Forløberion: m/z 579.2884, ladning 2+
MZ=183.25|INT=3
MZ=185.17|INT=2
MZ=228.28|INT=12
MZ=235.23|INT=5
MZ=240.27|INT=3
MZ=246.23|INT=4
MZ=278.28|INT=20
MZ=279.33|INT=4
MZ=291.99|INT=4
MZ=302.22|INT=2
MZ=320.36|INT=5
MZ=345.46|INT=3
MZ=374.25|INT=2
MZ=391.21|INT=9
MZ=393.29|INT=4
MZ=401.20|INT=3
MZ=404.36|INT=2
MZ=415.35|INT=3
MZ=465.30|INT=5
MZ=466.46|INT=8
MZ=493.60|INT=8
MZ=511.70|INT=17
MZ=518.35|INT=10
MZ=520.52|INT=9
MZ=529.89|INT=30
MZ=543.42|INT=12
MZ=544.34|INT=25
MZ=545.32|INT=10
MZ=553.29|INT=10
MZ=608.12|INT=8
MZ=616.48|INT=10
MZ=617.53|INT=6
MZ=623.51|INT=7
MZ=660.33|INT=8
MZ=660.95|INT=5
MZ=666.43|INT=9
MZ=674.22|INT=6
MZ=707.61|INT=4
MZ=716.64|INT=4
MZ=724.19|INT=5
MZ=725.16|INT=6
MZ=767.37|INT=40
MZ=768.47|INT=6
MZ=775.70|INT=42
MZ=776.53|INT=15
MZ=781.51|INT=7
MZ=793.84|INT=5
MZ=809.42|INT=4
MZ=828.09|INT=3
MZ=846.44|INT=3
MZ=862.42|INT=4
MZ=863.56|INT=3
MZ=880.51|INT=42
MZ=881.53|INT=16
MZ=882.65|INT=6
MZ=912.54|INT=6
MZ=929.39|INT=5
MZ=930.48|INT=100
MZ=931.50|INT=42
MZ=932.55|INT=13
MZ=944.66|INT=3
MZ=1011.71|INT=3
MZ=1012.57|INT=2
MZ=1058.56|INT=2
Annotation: {"930.48": "y8", "931.50": "y8 iso1", "880.51": "b8", "767.37": "y7", "529.89": "y9^2", "278.28": "y2", "881.53": "b8 iso1", "228.28": "b2", "518.35": "y5-NH3", "391.21": "b3", "666.43": "y6", "623.51": "b5", "768.47": "y7 iso1", "912.54": "y8-H2O", "862.42": "b8-H2O", "393.29": "y3", "374.25": "b3-NH3", "1058.56": "y9"}
Proposed sequence: VKYTMAADMK
Confidence: 99%
Modifications: none | Elemental formula: C50H84N12O15S2 | Precursor error: +0.2 ppm | Explained intensity: 53% | Bond coverage: 7 of 9 | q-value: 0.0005 | Order not shown by the fragments: M9-K10

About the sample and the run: enzyme=trypsin. The data come from LTQ Orbitrap Velos. Fragment masses are of low resolution, good to about 0.5 m/z.